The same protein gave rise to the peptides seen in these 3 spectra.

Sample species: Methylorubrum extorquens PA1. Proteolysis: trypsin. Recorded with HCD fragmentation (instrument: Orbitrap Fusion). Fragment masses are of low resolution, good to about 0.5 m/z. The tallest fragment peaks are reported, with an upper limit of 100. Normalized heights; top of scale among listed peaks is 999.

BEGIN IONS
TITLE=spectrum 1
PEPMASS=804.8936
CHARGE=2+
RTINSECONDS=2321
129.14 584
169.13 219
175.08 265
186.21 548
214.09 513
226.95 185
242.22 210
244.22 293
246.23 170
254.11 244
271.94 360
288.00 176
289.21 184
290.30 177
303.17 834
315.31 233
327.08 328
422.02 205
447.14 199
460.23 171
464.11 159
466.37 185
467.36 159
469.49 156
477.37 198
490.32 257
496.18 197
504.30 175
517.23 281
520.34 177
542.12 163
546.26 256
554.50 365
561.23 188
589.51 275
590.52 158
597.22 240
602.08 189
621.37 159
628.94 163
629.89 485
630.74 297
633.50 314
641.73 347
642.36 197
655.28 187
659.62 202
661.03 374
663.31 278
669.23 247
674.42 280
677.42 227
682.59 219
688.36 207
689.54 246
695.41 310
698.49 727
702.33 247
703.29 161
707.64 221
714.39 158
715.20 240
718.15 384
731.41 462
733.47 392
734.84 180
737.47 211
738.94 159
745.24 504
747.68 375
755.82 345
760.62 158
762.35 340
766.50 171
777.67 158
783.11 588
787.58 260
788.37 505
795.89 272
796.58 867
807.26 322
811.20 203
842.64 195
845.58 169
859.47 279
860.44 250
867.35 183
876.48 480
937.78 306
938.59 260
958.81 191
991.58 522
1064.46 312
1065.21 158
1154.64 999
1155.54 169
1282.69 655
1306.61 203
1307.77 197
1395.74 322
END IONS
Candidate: NVLKYDNVMNDQR
Confidence in the match: very high, 99%
Peaks accounted for: 175.08 y1; 186.21 a2; 214.09 b2; 303.17 y2; 327.08 b3; 641.73 y10 2+; 663.31 y5; 698.49 y11 2+; 718.15 b12 2+; 733.47 b6; 762.35 y6; 795.89 prec-H2O 2+; 859.47 y7-NH3; 876.48 y7; 991.58 y8; 1154.64 y9; 1155.54 y9 isotope; 1282.69 y10; 1306.61 b11; 1307.77 b11 isotope; 1395.74 y11

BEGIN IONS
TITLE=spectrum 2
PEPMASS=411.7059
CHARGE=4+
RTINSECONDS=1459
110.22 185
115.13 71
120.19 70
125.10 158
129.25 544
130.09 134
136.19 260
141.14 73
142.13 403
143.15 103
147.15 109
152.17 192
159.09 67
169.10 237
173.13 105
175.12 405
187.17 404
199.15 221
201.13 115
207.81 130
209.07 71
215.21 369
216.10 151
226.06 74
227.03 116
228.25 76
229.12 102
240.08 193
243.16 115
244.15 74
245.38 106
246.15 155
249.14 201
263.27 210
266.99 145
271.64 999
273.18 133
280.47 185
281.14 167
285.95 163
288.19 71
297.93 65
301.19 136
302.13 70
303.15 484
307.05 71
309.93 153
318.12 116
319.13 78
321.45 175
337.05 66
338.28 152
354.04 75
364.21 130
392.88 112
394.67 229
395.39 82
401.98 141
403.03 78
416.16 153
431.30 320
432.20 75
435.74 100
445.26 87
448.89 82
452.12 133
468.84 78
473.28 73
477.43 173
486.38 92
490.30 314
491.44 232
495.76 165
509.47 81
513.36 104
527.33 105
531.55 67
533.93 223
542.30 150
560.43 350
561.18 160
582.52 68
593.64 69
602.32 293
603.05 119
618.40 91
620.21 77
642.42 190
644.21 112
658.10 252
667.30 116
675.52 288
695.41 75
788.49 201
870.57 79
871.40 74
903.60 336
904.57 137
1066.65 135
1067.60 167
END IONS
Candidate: LTPEHYDLDEKQR
Confidence in the match: very high, 99%
Peaks accounted for: 110.22 H immonium; 136.19 Y immonium; 175.12 y1; 187.17 a2; 215.21 b2; 303.15 y2; 431.30 y3; 432.20 y3 isotope; 533.93 y8 2+ or b9-H2O 2+; 560.43 y4; 602.32 y9 2+; 675.52 y5; 788.49 y6; 903.60 y7; 904.57 y7 isotope; 1066.65 y8

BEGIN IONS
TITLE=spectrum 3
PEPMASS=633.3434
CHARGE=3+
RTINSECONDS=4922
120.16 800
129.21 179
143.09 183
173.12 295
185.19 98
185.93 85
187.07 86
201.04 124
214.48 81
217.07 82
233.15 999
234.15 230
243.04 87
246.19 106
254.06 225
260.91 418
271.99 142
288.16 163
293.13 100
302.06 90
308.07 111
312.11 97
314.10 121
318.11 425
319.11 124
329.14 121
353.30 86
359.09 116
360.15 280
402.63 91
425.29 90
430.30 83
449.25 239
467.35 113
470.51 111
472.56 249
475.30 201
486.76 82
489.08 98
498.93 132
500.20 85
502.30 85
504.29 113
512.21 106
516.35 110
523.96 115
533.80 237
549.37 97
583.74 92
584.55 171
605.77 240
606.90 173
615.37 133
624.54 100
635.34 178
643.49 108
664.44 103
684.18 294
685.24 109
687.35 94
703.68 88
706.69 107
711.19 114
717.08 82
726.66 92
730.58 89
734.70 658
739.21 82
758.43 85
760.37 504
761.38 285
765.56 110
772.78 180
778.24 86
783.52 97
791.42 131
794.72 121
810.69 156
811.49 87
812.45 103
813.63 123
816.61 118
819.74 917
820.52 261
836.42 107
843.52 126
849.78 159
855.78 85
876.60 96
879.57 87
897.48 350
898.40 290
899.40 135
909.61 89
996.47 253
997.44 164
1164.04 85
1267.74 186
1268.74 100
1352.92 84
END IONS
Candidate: FLGLTVGTIVHGLDDGQR
Confidence in the match: very high, 99%
Peaks accounted for: 120.16 F immonium; 233.15 a2; 260.91 b2; 318.11 b3; 360.15 y3; 475.30 y4; 498.93 y9 2+; 605.77 y11 2+; 684.18 y13 2+; 734.70 y14 2+; 760.37 y7; 761.38 y7 isotope; 819.74 y16 2+; 897.48 y8; 996.47 y9; 997.44 y9 isotope; 1267.74 y12; 1268.74 y12 isotope

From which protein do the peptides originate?
Protein translocase subunit SecA (secA, B7KUB4).

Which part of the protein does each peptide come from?
FLGLTVGTIVHGLDDGQR (149-166), LTPEHYDLDEKQR (246-258), NVLKYDNVMNDQR (677-689).

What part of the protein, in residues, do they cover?
44/970 residues (5%).